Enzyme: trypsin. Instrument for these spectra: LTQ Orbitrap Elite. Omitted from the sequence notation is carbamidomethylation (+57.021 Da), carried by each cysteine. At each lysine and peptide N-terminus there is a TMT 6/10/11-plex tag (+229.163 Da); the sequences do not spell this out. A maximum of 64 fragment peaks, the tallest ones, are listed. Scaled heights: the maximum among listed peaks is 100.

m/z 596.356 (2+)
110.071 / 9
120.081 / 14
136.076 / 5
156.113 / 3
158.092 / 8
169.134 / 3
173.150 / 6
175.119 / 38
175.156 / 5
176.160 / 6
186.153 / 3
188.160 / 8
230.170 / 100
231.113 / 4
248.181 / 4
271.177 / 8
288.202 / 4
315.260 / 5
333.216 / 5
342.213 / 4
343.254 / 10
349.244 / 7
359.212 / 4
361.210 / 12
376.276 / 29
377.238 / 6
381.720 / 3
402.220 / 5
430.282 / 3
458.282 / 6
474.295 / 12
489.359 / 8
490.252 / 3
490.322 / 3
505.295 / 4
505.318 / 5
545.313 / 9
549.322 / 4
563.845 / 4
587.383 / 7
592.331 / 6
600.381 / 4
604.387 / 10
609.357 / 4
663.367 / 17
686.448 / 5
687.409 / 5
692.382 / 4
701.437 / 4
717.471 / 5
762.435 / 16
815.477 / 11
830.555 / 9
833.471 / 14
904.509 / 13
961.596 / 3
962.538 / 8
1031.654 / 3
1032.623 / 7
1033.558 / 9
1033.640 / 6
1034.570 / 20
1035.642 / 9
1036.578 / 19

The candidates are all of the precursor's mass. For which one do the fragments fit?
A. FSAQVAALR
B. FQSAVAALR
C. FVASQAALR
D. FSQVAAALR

FQSAVAALR, choice B. Series b and y, matched ions: 9 for A, 13 for B, 8 for C and 10 for D.

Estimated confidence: near certain, 99%
Assignments:
- 120.081: imm. F
- 158.092: y1-NH3
- 175.119: y1
- 230.170: intact tag
- 271.177: y2-NH3
- 288.202: y2
- 342.213: y3-NH3
- 349.244: a1
- 377.238: b1
- 430.282: y4
- 505.295: b2
- 592.331: b3
- 600.381: y6
- 663.367: b4
- 687.409: y7
- 762.435: b5
- 815.477: y8
- 833.471: b6
- 904.509: b7